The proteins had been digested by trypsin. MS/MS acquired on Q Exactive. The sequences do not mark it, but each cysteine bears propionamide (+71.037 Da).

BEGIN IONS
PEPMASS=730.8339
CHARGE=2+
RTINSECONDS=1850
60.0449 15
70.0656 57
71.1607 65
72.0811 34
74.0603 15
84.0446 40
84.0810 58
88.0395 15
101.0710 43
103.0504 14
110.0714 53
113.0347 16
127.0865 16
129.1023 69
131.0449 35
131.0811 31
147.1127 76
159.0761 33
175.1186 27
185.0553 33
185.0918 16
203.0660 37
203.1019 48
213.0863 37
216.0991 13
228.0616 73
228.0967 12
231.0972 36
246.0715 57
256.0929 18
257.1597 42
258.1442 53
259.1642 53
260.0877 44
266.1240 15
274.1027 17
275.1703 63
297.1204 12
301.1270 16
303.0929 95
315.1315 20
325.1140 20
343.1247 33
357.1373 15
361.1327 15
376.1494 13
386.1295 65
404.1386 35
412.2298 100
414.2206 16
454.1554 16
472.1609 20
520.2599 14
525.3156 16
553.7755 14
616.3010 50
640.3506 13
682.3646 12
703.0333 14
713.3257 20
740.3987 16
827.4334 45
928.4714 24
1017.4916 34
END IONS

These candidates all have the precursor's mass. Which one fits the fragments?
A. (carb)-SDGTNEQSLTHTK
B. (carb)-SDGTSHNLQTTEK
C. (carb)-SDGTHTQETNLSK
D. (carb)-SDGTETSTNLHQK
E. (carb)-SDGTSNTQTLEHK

The answer is (carb)-SDGTETSTNLHQK, option D. Counting the matched b and y ions gives 5 for A, 5 for B, 5 for C, 11 for D and 5 for E.

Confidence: fairly confident, 90%
Interpreted peaks:
- y3, 412.2298
- b3, 303.0929
- y1, 147.1127
- b2-H2O, 228.0616
- y1-H2O, 129.1023
- b4-H2O, 386.1295
- y2, 275.1703
- imm(K-NH3), 84.0810
- b2, 246.0715
- imm(H), 110.0714
- y2-NH3, 258.1442
- y7, 827.4334
- imm(Q), 101.0710
- y2-H2O, 257.1597
- imm(E-H2O), 84.0446
- b1, 131.0449
- b4, 404.1386
- internal-DGT-H2O, 256.0929
- internal-DGT, 274.1027
- y4, 525.3156
- y7++, 414.2206
- y6, 740.3987
- imm(D), 88.0395
- imm(T), 74.0603
- imm(S), 60.0449
- y9-H2O++, 520.2599
- a1, 103.0504